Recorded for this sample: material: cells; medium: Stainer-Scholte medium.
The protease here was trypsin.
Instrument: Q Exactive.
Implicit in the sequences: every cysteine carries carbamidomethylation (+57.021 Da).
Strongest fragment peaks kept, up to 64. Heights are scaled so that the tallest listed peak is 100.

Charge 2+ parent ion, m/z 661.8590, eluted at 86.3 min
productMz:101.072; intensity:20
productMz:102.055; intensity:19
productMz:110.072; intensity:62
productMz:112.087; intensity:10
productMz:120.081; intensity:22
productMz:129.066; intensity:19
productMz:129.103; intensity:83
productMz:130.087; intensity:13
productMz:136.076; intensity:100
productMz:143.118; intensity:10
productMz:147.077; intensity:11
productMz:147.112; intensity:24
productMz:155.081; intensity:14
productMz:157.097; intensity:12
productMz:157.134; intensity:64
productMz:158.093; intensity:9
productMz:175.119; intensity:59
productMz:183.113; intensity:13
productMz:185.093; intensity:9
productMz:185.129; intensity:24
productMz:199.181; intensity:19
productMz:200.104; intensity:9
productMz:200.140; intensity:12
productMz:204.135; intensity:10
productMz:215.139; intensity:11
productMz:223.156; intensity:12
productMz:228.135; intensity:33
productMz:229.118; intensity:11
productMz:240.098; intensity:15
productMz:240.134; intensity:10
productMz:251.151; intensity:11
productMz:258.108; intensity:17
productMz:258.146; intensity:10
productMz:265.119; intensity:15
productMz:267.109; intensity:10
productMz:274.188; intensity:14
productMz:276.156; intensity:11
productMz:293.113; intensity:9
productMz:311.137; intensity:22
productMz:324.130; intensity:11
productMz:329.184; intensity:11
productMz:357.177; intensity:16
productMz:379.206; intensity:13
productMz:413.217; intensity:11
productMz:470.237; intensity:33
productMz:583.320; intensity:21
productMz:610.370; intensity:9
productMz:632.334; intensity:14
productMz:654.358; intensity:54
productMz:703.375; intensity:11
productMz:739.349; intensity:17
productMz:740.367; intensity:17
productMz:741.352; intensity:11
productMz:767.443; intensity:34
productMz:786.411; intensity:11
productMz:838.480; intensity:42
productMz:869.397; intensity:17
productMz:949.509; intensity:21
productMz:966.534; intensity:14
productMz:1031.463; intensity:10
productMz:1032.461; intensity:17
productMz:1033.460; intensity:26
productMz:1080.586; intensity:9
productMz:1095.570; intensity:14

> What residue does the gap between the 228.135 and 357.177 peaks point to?
Observed 129.042, residue mass 129.043, matched to glutamate (E).

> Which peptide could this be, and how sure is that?
AGVEQAIALGHEK - very high, 99%

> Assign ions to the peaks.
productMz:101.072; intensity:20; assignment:a2
productMz:102.055; intensity:19; assignment:imm E
productMz:110.072; intensity:62; assignment:imm H
productMz:112.087; intensity:10; assignment:unknown
productMz:120.081; intensity:22; assignment:unknown
productMz:129.066; intensity:19; assignment:b2
productMz:129.103; intensity:83; assignment:y1-H2O
productMz:130.087; intensity:13; assignment:y1-NH3
productMz:136.076; intensity:100; assignment:unknown
productMz:143.118; intensity:10; assignment:unknown
productMz:147.077; intensity:11; assignment:unknown
productMz:147.112; intensity:24; assignment:y1
productMz:155.081; intensity:14; assignment:unknown
productMz:157.097; intensity:12; assignment:unknown
productMz:157.134; intensity:64; assignment:unknown
productMz:158.093; intensity:9; assignment:unknown
productMz:175.119; intensity:59; assignment:unknown
productMz:183.113; intensity:13; assignment:unknown
productMz:185.093; intensity:9; assignment:unknown
productMz:185.129; intensity:24; assignment:unknown
productMz:199.181; intensity:19; assignment:unknown
productMz:200.104; intensity:9; assignment:unknown
productMz:200.140; intensity:12; assignment:a3
productMz:204.135; intensity:10; assignment:unknown
productMz:215.139; intensity:11; assignment:unknown
productMz:223.156; intensity:12; assignment:unknown
productMz:228.135; intensity:33; assignment:b3
productMz:229.118; intensity:11; assignment:unknown
productMz:240.098; intensity:15; assignment:unknown
productMz:240.134; intensity:10; assignment:unknown
productMz:251.151; intensity:11; assignment:unknown
productMz:258.108; intensity:17; assignment:unknown
productMz:258.146; intensity:10; assignment:y2-H2O
productMz:265.119; intensity:15; assignment:unknown
productMz:267.109; intensity:10; assignment:unknown
productMz:274.188; intensity:14; assignment:unknown
productMz:276.156; intensity:11; assignment:y2
productMz:293.113; intensity:9; assignment:unknown
productMz:311.137; intensity:22; assignment:unknown
productMz:324.130; intensity:11; assignment:GHE internal
productMz:329.184; intensity:11; assignment:a4
productMz:357.177; intensity:16; assignment:b4
productMz:379.206; intensity:13; assignment:unknown
productMz:413.217; intensity:11; assignment:y3
productMz:470.237; intensity:33; assignment:y4
productMz:583.320; intensity:21; assignment:y5
productMz:610.370; intensity:9; assignment:unknown
productMz:632.334; intensity:14; assignment:unknown
productMz:654.358; intensity:54; assignment:y6
productMz:703.375; intensity:11; assignment:unknown
productMz:739.349; intensity:17; assignment:unknown
productMz:740.367; intensity:17; assignment:unknown
productMz:741.352; intensity:11; assignment:unknown
productMz:767.443; intensity:34; assignment:y7
productMz:786.411; intensity:11; assignment:unknown
productMz:838.480; intensity:42; assignment:y8
productMz:869.397; intensity:17; assignment:unknown
productMz:949.509; intensity:21; assignment:y9-NH3
productMz:966.534; intensity:14; assignment:y9
productMz:1031.463; intensity:10; assignment:unknown
productMz:1032.461; intensity:17; assignment:unknown
productMz:1033.460; intensity:26; assignment:unknown
productMz:1080.586; intensity:9; assignment:unknown
productMz:1095.570; intensity:14; assignment:unknown

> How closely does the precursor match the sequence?
Against the calculated m/z of 661.8568, the error is +3.3 ppm.